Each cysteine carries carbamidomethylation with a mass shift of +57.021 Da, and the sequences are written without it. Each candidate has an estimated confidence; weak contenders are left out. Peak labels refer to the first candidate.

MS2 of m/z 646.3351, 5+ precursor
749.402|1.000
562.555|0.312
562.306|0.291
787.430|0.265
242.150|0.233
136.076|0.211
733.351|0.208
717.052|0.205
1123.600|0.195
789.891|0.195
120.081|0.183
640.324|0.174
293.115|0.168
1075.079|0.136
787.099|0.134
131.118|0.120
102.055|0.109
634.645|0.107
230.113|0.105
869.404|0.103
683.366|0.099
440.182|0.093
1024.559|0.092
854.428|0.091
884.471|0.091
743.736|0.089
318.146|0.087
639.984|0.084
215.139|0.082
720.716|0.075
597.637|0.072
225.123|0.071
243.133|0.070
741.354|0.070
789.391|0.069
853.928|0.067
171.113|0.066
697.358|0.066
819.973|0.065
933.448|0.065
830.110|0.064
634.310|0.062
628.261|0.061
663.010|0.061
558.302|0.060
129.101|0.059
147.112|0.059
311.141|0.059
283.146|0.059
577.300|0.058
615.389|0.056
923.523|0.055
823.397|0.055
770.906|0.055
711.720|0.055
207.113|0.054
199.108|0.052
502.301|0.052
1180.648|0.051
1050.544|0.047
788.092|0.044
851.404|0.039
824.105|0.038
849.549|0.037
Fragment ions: imm E = 102.055, imm F = 120.081, y1-H2O = 129.101, imm Y = 136.076, y1 = 147.112, int. PT-CO = 171.113, int. PT = 199.108, int. LT = 215.139, b2-NH3 = 225.123, int. QT = 230.113, b2 = 242.150, int. EL = 243.133, int. FY-CO = 283.146, int. YE = 293.115, int. FY = 311.141, int. FYE = 440.182, y4 = 502.301, b5 = 577.300, y5 = 615.389, y18^3+ = 683.366, y19^3+ = 717.052, y20^3+ = 749.402, y21^3+ = 787.099, y21^3+ isotope = 787.430, y22^3+ = 830.110, b7-H2O = 851.404, b7 = 869.404, y23^3+ = 884.471, y16^2+ = 923.523, y18^2+ = 1024.559, y19^2+ = 1075.079, y20^2+ = 1123.600
Suggested sequence: IQTSFYELPTDSHASLRDSLLTHIQNLK
How sure: very likely, 90%
Modifications: none; Theoretical neutral mass: 3226.6622 Da; Precursor error: -7.2 ppm; Bond coverage: 11 of 27; Protein match: Transportin-3 (TNPO3, Q9Y5L0); Species: Homo sapiens

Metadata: Species of origin: Homo sapiens. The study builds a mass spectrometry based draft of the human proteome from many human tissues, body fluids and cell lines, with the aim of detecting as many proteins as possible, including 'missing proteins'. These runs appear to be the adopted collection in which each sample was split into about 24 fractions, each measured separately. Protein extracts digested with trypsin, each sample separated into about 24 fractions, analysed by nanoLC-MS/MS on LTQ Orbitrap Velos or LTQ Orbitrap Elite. For digestion, trypsin was used. Peptide fragmentation: HCD.